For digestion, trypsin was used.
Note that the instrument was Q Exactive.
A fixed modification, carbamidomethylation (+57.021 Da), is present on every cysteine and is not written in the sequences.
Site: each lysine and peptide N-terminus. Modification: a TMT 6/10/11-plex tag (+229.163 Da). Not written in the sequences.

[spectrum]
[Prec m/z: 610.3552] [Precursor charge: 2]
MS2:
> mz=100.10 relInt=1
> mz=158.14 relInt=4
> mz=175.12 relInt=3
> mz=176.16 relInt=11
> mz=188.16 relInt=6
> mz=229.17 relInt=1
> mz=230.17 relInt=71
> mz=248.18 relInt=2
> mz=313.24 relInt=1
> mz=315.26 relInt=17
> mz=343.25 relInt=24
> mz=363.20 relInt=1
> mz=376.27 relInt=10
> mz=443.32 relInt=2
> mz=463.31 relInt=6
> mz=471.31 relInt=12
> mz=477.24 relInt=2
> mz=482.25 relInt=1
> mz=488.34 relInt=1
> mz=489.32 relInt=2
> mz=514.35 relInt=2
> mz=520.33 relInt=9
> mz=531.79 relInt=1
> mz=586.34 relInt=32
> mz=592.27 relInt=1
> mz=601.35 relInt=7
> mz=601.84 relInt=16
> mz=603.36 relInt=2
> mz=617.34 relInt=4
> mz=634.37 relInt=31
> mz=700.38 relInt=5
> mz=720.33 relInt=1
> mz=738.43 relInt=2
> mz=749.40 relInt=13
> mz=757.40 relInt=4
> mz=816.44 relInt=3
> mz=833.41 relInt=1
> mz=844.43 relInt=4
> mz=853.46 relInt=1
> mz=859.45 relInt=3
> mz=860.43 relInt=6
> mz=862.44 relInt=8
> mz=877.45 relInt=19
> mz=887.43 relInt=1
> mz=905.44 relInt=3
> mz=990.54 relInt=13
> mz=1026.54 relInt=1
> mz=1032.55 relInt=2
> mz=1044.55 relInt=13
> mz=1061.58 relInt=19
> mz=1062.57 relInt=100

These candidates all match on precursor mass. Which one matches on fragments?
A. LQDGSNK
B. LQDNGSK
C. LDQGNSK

The answer is B. The matched b and y ions number 8 for A, 12 for B and 8 for C.

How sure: 99%
Peak annotations: y1 at 376.27, y2 at 463.31, y3 at 520.33, y4 at 634.37, y5 at 749.40, y6 at 877.45, b1 at 343.25, b2 at 471.31, b3 at 586.34, b4 at 700.38, b5 at 757.40, b6 at 844.43, y4-NH3 at 617.34, y6-H2O at 859.45, y6-NH3 at 860.43, a1 at 315.26, a2 at 443.32, a6 at 816.44, precursor-H2O++ at 601.35, precursor-NH3++ at 601.84, intact tag at 230.17